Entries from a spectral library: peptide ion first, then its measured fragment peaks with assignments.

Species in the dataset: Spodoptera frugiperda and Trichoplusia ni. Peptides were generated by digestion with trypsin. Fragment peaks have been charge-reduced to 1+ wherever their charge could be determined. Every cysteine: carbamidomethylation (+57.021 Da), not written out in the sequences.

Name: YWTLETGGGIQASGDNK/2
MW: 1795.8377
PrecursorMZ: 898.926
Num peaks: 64
110.072 9
120.081 8
129.103 20 y(1)-H2O+
130.065 21
132.081 8
133.043 14
136.076 54 immonium Y
147.113 10 y(1)+
159.091 21 immonium W
175.119 19
183.149 14
185.129 7
187.087 12
187.144 26 TL-CO internal
191.082 66
197.129 7 TL-H2O internal
201.124 12
203.067 14
211.144 11
215.139 21 TL internal
226.119 7
248.070 11
261.156 27 y(2)+
288.132 7 WT internal
294.181 9
312.191 11
314.170 9
316.155 20
322.156 53 a(2)+
334.140 14
344.182 12 TLE internal
350.151 60 b(2)+
371.175 11
371.241 14
385.172 14
403.183 13
432.118 9
433.192 39 b(3)-H2O+
435.239 7
451.197 27 b(3)+
497.238 7
514.255 8
520.237 43 y(5)+
591.273 36 y(6)+
697.364 51
702.306 21 y(7)-NH3+
719.334 18 y(7)+
761.362 50
860.427 27
889.441 10 y(9)+
924.425 26
946.459 16 y(10)+
961.474 30
1003.481 38 y(11)+
1025.474 26
1104.529 47 y(12)+
1138.550 6
1171.612 100
1233.572 22 y(13)+
1235.609 43
1331.644 10
1337.656 11
1346.655 15 y(14)+
1447.705 20 y(15)+
ID confidence: 99%

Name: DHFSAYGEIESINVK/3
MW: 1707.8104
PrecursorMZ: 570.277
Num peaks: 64
110.072 32 immonium H
120.081 18 immonium F
129.102 35 y(1)-H2O+
130.050 9
130.086 17 y(1)-NH3+
136.076 100 immonium Y
147.113 35 y(1)+
157.134 41
170.045 16
173.128 14 SI-CO internal
175.119 14
185.129 19
186.122 14 NV-CO internal
187.071 33 GE internal
197.128 17
199.071 8
201.123 15 SI internal
214.119 9 NV internal
215.139 22 EI-CO internal
225.098 9 a(2)+
228.134 19 IN internal
243.134 17 EI internal
246.181 21 y(2)+
253.093 86 b(2)+
288.203 14
294.146 8
310.177 9
312.155 18 IES-H2O internal
315.167 29 SIN internal
316.113 8
330.165 9 IES internal
343.198 20 y(3)-NH3+
360.224 47 y(3)+
382.150 12 b(3)-H2O+
400.161 63 b(3)+
402.245 8
412.229 10
426.197 11
444.206 12 ESIN internal
469.184 28 b(4)-H2O+
473.306 19 y(4)+
487.193 31 b(4)+
512.229 8
525.257 10
530.237 11 a(5)+
540.220 60 b(5)-H2O+
558.230 43 b(5)+
558.332 11
560.340 72 y(5)+
574.329 16
599.349 8
671.366 22 y(6)-H2O+
689.383 87 y(6)+
693.297 15 a(6)+
705.376 9
721.292 28 b(6)+
750.316 9 a(7)+
778.312 38 b(7)+
795.414 10
802.466 26 y(7)+
841.420 12
879.361 15 a(8)+
907.356 51 b(8)+
954.503 13
ID confidence: 99%

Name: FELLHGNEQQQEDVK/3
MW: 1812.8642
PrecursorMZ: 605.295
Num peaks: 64
110.072 25 immonium H
115.051 3
120.081 100 immonium F
129.066 3
129.102 18 y(1)-H2O+
130.086 12 y(1)-NH3+
136.076 32
141.102 5
147.113 23 y(1)+
157.061 5
157.097 4
169.097 4
175.120 5
185.056 4
186.091 7
195.089 4 HG internal
199.181 3
201.087 4
202.082 7
205.100 3
234.146 3
240.098 7
246.181 22 y(2)+
249.124 31 a(2)+
249.160 28
251.150 5 LH internal
272.172 8
276.167 7
277.119 19 b(2)+
277.155 15
284.126 6
322.176 3
348.192 4
361.209 5 y(3)+
364.234 5 LLH internal
373.135 3 QED internal
390.203 3 b(3)+
438.173 3 HGNE internal
450.220 5
462.229 4
477.231 3
484.167 3
490.251 5 y(4)+
505.244 10
563.282 7
601.281 4 y(5)-NH3+
618.310 5 y(5)+
634.316 14
664.343 4
726.367 4
729.342 6 y(6)-NH3+
733.384 11
746.370 4 y(6)+
793.389 3
811.409 3 b(7)+
841.394 8
862.427 8
912.436 8
933.464 27
940.452 4 b(8)+
1009.483 8
1174.533 6 y(10)+
1294.569 5 y(11)-NH3+
1311.592 9 y(11)+
ID confidence: 99%

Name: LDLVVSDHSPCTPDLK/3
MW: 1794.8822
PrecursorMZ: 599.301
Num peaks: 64
110.072 33 immonium H
120.081 9
129.102 37 y(1)-H2O+
130.086 25 y(1)-NH3+
147.113 45 y(1)+
156.077 10
157.134 8
166.086 10
171.149 14 VV-CO internal
173.129 6
183.113 33
185.165 41 LV-CO internal
199.144 8 VV internal
201.123 62 a(2)+
213.087 22 PD internal
213.160 25 LV internal
225.098 19 HS internal
229.118 100 b(2)+
232.075 10
235.121 5
242.186 9 y(2)-H2O+
253.093 9 DH internal
253.127 11
260.197 88 y(2)+
296.197 11
322.115 10 SDH-H2O internal
326.171 9 PDL internal
328.187 22 DLV internal
340.125 20 SDH internal
342.202 38 b(3)+
359.138 8 PCT internal
375.224 5 y(3)+
395.265 10
409.147 6
411.199 11
413.276 5
427.158 15 SDHS internal
439.194 11 VSDH internal
454.266 5 y(4)-H2O+
472.277 47 y(4)+
498.231 6
508.215 8
526.226 22
571.217 14 PCTPD internal
573.325 10 y(5)+
625.294 11
733.354 6 y(6)+
738.380 9
812.398 5 y(7)-H2O+
830.407 68 y(7)+
853.404 6
917.439 35 y(8)+
997.360 6
1036.487 14 y(9)-H2O+
1054.498 23 y(9)+
1078.431 6
1096.435 12
1169.529 7 y(10)+
1195.509 5
1238.545 13 y(11)-H2O+
1256.558 30 y(11)+
1337.613 16 y(12)-H2O+
1355.625 36 y(12)+
1454.692 13 y(13)+
ID confidence: 99%

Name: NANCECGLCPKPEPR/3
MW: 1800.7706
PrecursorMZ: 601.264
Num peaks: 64
110.072 11
113.071 11
115.051 7
120.081 6
122.072 12
129.102 44
130.087 14
132.077 17
133.043 27 immonium C(cam)
136.076 15
141.066 22
147.113 22
157.134 11
158.093 57 a(2)+
169.061 11 b(2)-NH3+
175.119 32 y(1)+
183.056 11
185.129 6
186.087 33 b(2)+
226.155 21 PK internal
227.102 6 PE internal
240.134 8
255.145 10 y(2)-NH3+
262.085 6 CE-CO internal
266.077 7
272.172 100 y(2)+
275.081 10 NC internal
283.104 7 b(3)-NH3+
290.080 8 CE internal
294.181 7
300.130 6 b(3)+
310.176 8
329.091 6
331.143 10 CGL internal
386.215 9
394.135 6
432.223 10
452.252 5 PKPE internal
498.268 49 y(4)+
531.289 19
569.318 5
599.331 6
612.277 6
630.360 14
640.353 7
662.812 7 y(11)-H2O++
723.416 65 y(6)+
801.384 8
820.263 5
865.462 12
883.446 40 y(7)+
910.438 10
934.487 15
996.533 5 y(8)+
1053.556 32 y(9)+
1103.587 6
1136.470 8
1200.655 16
1202.624 20
1213.582 46 y(10)+
1342.622 16 y(11)+
1502.658 13 y(12)+
1616.700 7 y(13)+
1697.727 8
ID confidence: 99%